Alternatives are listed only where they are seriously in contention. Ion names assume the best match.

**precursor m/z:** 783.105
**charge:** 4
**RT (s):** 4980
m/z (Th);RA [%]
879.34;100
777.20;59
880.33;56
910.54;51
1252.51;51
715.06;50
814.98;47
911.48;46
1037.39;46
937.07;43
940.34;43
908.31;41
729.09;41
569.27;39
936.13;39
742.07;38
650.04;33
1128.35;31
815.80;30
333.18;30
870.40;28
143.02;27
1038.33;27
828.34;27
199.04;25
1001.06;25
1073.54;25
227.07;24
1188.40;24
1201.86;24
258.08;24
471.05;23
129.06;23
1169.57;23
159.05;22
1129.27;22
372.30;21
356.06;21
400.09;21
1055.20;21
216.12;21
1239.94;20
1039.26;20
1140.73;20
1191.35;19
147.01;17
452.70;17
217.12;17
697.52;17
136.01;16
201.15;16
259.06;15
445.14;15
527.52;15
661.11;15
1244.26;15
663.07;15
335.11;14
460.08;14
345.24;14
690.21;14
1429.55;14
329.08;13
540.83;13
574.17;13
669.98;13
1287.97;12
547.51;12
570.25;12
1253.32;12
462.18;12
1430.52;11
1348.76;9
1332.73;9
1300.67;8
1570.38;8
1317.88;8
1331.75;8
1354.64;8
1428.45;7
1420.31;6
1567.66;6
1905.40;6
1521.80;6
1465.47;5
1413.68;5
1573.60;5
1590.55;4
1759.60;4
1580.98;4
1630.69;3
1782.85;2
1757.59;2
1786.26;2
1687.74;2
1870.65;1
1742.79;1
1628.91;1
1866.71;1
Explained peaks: b2 = 143.02 | b4 = 329.08 | b5 = 400.09 | y5 = 569.27 | y5 13C = 570.25 | y12²⁺ = 715.06 | y14²⁺ = 814.98 | y7 = 828.34 | b9 or y15-H2O²⁺ = 870.40 | y15²⁺ = 879.34 | y16²⁺ = 936.13 | b11 = 1128.35 | b11 13C = 1129.27 | y20²⁺ = 1188.40 | y21²⁺ = 1252.51 | b24-H2O²⁺ = 1300.67 | b13-H2O = 1354.64 | y25²⁺ = 1429.55
Best candidate: AAEGAPEEDEEMIESIENLEDMKGHTVR (secure, 99%)
Modified residues: none | Chemical formula: C128H205N35O52S2 | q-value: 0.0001 | From protein: DNA replication licensing factor mcm2 (mcm2, P55861) | Organism: Xenopus laevis | Observed mass: 3128.391 Da | Order not fixed by the main ion series: P6-E7, D9-E11, S15-I16, E17-D21, M22-K23, G24-R28

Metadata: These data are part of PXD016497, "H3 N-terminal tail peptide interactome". In terms of species, the sample is from Xenopus laevis. The sample: material: egg extract; extract: biotinylated H3.3 N-terminal tail peptide pull-down, streptavidin beads. The protein sample was treated with trypsin for digestion. The spectra come from Orbitrap Fusion, and fragmentation was by HCD. Expect fragment mass errors of up to 0.5 m/z.